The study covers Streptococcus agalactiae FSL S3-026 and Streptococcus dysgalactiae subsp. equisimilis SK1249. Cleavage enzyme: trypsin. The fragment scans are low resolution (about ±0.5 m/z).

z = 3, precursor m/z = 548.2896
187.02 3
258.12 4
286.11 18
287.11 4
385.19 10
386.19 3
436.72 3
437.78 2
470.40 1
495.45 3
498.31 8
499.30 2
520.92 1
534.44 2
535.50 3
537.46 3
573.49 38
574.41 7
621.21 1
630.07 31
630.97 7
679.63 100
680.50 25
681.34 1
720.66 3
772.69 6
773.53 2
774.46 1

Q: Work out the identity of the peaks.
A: 495.45 y9++; 573.49 y11++ +GV; 630.07 y12++ +L; 679.63 y13++ +V; 772.69 y14++ +W; 286.11 b2 +VW; 498.31 b4 +VL; 720.66 b13++; 187.02 y2-NH3; 258.12 a2; 385.19 b3 or b7++; 499.30 b4 isotope

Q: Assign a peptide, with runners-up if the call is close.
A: VWVLGVDRDQAAEGK
Estimated probability: 99%

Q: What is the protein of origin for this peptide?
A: BMP family ABC transporter substrate-binding protein (tmpC_1, A0A075N4B9, Streptococcus agalactiae), residues 252 to 266 (other genes whose proteins hold it: 1).